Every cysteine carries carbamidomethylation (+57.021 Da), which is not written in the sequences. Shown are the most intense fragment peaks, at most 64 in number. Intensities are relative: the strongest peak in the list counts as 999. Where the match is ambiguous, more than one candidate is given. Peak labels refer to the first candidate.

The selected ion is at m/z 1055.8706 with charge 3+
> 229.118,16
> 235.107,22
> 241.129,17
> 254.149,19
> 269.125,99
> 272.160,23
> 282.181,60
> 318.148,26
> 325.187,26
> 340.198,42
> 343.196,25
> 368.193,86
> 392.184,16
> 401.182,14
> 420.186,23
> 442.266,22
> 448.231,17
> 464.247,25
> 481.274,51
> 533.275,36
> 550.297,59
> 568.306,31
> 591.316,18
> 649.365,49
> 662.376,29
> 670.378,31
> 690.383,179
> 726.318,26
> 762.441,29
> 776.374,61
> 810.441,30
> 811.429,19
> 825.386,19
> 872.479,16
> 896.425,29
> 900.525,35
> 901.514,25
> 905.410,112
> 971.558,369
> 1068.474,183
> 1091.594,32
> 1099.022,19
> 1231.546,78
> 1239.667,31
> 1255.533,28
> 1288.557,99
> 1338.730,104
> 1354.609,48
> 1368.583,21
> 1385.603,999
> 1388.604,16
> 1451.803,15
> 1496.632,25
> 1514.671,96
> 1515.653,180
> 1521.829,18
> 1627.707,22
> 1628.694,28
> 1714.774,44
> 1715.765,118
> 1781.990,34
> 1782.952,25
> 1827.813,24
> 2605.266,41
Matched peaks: int(ID) at 229.12; int(AY) at 235.11; int(PGN) at 269.13; int(PLA) at 282.18; int(PGY) at 318.15; int(PGNV) at 368.19; int(YID) at 392.18; int(PGNVL) at 481.27; int(PLAPGN) at 550.30; int(PGNVLS) at 568.31; b5 at 591.32; b6 at 690.38; y7 at 776.37; b8 at 900.53; y8 at 905.41; b9 at 971.56; y9 at 1068.47; y10 at 1231.55; b12 at 1239.67; y11 at 1288.56; b13 at 1338.73; y12-NH3 at 1368.58; y12 at 1385.60; b14 at 1451.80; y13-H2O at 1496.63; y13 at 1514.67; b15-NH3 at 1521.83; y14 at 1627.71; y15 at 1714.77
Matches:
1. KAYIDVPLAPGNVLSIEPGYYED(-18.01)GNYGIR (moderate)
Precursor neutral mass: 3164.590 Da

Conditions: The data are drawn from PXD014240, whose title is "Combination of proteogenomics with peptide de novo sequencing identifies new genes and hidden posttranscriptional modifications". Sample species: Sordaria macrospora. Conditions of this sample: strain: R19027 (wild type); genotype: wild type; genome: PRJNA391581; material: mycelium; time: 7 days; medium: BMM liquid medium; method: trypsin digestion, pH 8. The sample was digested using trypsin.